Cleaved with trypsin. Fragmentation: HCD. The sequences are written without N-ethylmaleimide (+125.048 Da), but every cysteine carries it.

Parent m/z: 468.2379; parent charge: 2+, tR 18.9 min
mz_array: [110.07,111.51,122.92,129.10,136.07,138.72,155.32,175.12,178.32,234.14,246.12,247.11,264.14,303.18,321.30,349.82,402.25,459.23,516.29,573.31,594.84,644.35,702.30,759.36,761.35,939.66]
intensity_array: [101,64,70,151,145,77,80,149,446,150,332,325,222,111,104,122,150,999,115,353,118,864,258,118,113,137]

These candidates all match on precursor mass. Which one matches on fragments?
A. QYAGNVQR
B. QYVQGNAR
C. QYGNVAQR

A = QYAGNVQR. Count the b and y ions that match: 7 for A, 3 for B and 4 for C.

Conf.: 99%
Matched peaks: [(136.07, "immonium Y"), (175.12, "y1"), (264.14, "a2"), (303.18, "y2"), (402.25, "y3"), (459.23, "precursor-H2O++"), (516.29, "y4"), (573.31, "y5"), (644.35, "y6"), (761.35, "b7")]